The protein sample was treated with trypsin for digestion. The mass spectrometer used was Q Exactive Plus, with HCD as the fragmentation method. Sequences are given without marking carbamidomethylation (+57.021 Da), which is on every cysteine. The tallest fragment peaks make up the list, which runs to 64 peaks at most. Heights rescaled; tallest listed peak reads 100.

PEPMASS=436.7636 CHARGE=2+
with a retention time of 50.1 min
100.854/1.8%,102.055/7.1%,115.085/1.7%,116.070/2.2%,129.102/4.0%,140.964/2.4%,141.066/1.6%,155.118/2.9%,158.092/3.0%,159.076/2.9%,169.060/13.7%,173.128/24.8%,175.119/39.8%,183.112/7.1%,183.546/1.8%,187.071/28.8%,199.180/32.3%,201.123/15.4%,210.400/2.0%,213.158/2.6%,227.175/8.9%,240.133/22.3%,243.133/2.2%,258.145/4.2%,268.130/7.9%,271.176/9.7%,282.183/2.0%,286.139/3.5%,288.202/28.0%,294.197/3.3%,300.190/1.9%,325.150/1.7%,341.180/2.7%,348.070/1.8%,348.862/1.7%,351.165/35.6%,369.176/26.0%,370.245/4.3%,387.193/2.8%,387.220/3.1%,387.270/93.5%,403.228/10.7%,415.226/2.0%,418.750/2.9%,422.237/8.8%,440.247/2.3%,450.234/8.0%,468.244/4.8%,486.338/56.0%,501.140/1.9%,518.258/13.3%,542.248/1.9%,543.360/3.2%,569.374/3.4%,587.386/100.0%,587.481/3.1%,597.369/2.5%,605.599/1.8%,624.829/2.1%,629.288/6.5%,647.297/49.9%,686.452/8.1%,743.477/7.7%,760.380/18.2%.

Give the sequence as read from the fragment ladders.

The neutral mass of the precursor (m/z 436.7636, 2+) is 871.513 Da.

y ladder, starting at 19.018 for water plus a proton, read from the C-terminus:
y1 175.119: +156.101 = R
y2 288.202: +113.083 = L/I
y3 387.270: +99.068 = V
y4 486.338: +99.068 = V
y5 587.386: +101.048 = T
y6 686.452: +99.066 = V
y7 743.477: +57.025 = G
Beyond the last y ion, up to the whole peptide (MH+): 129.04 = E

Starting from a proton (1.007), the b series reads from the N-terminus:
b? 187.071: +186.064 = a gap that fits W, or A + D, or E + G (order open)
b? 286.139: +99.068 = V

Answer: the peptide is EGVTVVLR, with calculated mass 871.513 Da. Note that the steps do not separate L from I.

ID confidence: 99%
Peak assignments: 102.055: a1, 158.092: y1-NH3, 159.076: a2, 169.060: b2-H2O, 173.128: internal-VT-CO, 175.119: y1, 183.112: internal-VT-H2O, 187.071: b2, 201.123: internal-VT, 213.158: internal-VL, 258.145: a3, 268.130: b3-H2O, 271.176: y2-NH3, 282.183: internal-VTV-H2O, 286.139: b3, 288.202: y2, 294.197: y5++, 300.190: internal-VTV, 369.176: b4-H2O, 370.245: y3-NH3, 387.270: y3, 468.244: b5-H2O, 486.338: y4, 569.374: y5-H2O, 587.386: y5, 686.452: y6, 743.477: y7